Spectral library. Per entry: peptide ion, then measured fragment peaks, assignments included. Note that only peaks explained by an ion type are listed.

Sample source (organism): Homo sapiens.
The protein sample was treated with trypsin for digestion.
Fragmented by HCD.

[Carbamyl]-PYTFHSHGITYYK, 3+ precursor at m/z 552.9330
<peaks>
(110.071, 30) [immonium H]
(113.071, 100) [a1]
(120.081, 13) [immonium F]
(129.102, 29) [y1-H2O]
(130.086, 17) [y1-NH3]
(136.076, 47) [immonium Y]
(141.066, 90) [b1]
(147.113, 34) [y1]
(276.135, 7) [a2]
(285.135, 8) [internal FH]
(304.129, 12) [b2]
(310.176, 26) [y2]
(386.182, 8) [internal TFH]
(473.240, 10) [y3]
(484.746, 11) [y8++]
(544.269, 11) [y9-H2O++]
(574.287, 13) [y4]
(626.809, 26) [y10++]
(668.328, 7) [y11-H2O++]
(677.334, 66) [y11++]
(744.393, 22) [y6]
(749.860, 21) [y12-H2O++]
(758.866, 60) [y12++]
(881.455, 14) [y7]
(968.484, 27) [y8]
(1105.542, 9) [y9]
</peaks>
Chance of being right: 99%

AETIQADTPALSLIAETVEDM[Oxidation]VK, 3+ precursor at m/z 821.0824
<peaks>
(147.113, 32) [y1]
(201.087, 34) [b2]
(284.124, 44) [b3-H2O]
(302.135, 48) [b3]
(369.214, 15) [internal PALS]
(393.216, 14) [y3]
(397.208, 30) [b4-H2O]
(415.219, 17) [b4]
(508.244, 33) [y4]
(543.280, 19) [b5]
(573.288, 15) [y5-CH4SO]
(637.287, 43) [y5]
(672.358, 37) [y6-CH4SO]
(736.355, 36) [y6]
(773.405, 19) [y7-CH4SO]
(830.390, 24) [b8]
(837.402, 52) [y7]
(966.446, 57) [y8]
(973.487, 38) [y9-CH4SO]
(998.483, 18) [b10]
(1037.482, 100) [y9]
(1150.568, 38) [y10]
(1180.588, 36) [b12-H2O]
</peaks>
Chance of being right: 99%

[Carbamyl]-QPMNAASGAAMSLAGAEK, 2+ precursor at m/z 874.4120
<peaks>
(129.102, 18) [y1-H2O]
(144.077, 14) [a1]
(147.113, 23) [y1]
(172.072, 34) [b1]
(201.106, 25) [internal PM-CO]
(216.098, 100) [internal ASG]
(229.100, 26) [internal PM]
(269.125, 15) [b2]
(329.182, 52) [y3-H2O]
(343.143, 55) [internal PMN]
(404.215, 27) [y4]
(414.180, 40) [internal PMNA]
(475.252, 22) [y5]
(485.218, 33) [internal PMNAA]
(572.249, 14) [internal PMNAAS]
(675.366, 23) [y7]
(780.365, 23) [y17-NH3++]
(788.876, 86) [y17++]
(806.406, 22) [y8]
(877.445, 32) [y9]
(948.482, 15) [y10]
(1005.502, 52) [y11]
(1092.534, 84) [y12]
(1145.561, 13) [y13-H2O]
(1163.572, 55) [y13]
(1234.613, 19) [y14]
(1348.653, 31) [y15]
(1576.747, 13) [y17]
</peaks>
Chance of being right: 99%